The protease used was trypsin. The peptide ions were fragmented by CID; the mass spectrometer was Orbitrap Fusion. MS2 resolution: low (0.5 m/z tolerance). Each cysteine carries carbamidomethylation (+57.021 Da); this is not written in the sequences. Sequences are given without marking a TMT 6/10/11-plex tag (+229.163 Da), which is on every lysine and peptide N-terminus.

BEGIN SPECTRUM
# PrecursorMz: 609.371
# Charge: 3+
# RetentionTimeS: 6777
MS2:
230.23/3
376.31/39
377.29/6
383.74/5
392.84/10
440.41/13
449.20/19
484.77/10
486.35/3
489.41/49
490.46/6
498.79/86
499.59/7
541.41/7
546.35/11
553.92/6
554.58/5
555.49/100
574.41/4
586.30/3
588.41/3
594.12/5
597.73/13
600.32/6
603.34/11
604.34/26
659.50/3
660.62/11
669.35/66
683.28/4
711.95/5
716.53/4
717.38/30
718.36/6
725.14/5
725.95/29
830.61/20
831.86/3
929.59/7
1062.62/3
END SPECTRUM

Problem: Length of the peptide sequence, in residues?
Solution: Its length is 12 residues.

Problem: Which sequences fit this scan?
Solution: ANMHTLVLLDIK - 99%

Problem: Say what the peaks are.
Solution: 555.49 [b8 2+], 498.79 [b7 2+], 669.35 [b10 2+], 489.41 [y2], 376.31 [y1], 717.38 [y4], 725.95 [b11 2+], 604.34 [y3], 830.61 [y5], 449.20 [b6 2+], 440.41 [b6-H2O 2+], 546.35 [b3], 660.62 [b10-H2O 2+], 392.84 [b5 2+], 929.59 [y6], 718.36 [y4 iso1], 490.46 [y2 iso1], 377.29 [y1 iso1], 683.28 [b4]